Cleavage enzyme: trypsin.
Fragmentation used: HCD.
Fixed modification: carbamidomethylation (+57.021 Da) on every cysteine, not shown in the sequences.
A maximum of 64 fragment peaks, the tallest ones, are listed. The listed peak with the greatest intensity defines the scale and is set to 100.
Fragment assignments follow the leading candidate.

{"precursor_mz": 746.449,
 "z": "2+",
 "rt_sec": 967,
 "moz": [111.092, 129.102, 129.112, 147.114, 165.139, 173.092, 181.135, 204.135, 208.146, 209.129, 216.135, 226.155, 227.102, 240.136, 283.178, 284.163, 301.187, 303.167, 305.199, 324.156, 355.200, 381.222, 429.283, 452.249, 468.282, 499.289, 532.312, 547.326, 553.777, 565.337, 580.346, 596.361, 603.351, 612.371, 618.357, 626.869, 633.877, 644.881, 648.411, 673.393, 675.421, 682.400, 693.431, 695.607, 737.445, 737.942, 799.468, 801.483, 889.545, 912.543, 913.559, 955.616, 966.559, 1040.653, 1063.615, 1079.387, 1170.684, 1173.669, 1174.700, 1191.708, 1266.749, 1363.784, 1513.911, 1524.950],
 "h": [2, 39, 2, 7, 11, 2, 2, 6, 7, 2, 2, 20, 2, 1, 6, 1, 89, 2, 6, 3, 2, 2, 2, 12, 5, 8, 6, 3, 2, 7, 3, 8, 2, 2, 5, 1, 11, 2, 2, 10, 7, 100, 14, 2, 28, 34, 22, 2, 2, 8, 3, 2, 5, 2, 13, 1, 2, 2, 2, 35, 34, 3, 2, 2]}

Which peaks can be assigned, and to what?
147.114: y1
204.135: y2
301.187: y3
429.283: y4
603.351: y6
799.468: y8
912.543: y9
1040.653: y10
1266.749: y12
633.877: y12^2
1363.784: y13
682.400: y13^2
226.155: b2
452.249: b4
580.346: b5
693.431: b6
889.545: b8
1063.615: b10
532.312: b10^2
1191.708: b11
596.361: b11^2
644.881: b12^2
673.393: b13^2
129.102: y1-H2O
283.178: y3-H2O
284.163: y3-NH3
499.289: y5-NH3
208.146: b2-H2O
209.129: b2-NH3
305.199: b3-H2O
675.421: b6-H2O
1174.700: b11-NH3
737.445: precursor-H2O^2
737.942: precursor-NH3^2
216.135: internal SK
227.102: internal PE
303.167: internal SSK
324.156: internal PPE
355.200: internal PEK
468.282: internal PEKL
565.337: internal PPEKL

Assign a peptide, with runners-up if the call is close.
1. KPPEKLPVSSKPGK - 0.99

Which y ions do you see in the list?
y1, y2, y3, y4, y6, y8, y9, y10, y12 and y13.